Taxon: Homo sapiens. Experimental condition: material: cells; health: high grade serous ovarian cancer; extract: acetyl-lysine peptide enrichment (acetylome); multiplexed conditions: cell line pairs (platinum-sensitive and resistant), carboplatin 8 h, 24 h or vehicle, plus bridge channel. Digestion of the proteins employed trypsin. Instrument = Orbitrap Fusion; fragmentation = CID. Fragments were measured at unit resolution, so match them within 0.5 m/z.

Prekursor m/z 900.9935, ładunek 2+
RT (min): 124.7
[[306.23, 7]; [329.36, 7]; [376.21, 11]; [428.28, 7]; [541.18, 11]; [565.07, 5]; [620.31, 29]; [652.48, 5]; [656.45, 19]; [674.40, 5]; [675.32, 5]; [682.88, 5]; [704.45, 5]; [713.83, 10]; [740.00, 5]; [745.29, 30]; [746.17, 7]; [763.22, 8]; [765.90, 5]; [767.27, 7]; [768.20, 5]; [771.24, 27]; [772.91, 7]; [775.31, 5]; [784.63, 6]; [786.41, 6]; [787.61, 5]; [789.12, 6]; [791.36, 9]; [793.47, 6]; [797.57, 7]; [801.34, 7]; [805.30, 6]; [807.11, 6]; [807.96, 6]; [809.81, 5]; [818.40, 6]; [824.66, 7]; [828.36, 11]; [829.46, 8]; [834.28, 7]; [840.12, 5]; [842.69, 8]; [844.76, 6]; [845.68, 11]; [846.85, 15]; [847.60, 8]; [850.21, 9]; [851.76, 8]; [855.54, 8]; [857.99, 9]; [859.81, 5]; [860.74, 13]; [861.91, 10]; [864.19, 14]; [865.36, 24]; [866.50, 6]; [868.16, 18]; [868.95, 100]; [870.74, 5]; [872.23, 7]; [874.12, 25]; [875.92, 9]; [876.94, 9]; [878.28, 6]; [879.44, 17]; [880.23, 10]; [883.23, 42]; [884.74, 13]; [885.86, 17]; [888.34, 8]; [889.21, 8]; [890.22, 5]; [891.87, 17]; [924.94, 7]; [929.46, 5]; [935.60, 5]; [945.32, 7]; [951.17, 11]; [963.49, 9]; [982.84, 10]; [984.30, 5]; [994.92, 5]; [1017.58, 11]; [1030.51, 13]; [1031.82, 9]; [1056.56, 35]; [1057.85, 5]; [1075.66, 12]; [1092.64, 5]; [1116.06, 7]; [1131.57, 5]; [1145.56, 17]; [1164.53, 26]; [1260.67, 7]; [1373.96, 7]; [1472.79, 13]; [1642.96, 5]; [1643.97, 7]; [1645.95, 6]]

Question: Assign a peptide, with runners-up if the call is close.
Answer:
  (tmt)-VVLDDK(ac)DYFLFR (0.99)

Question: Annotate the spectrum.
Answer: 1056.56 = b7, 745.29 = y5, 656.45 = b4, 1145.56 = y8, 891.87 = parent-18(2+), 1030.51 = y7, 1472.79 = y11, 1260.67 = y9, 329.36 = b1, 746.17 = y5 M+1, 428.28 = b2

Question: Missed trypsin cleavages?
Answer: No missed sites.

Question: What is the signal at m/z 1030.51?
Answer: The identity of the m/z 1030.51 peak is y7: the last 7 residues (KDYFLFR), charge 1+.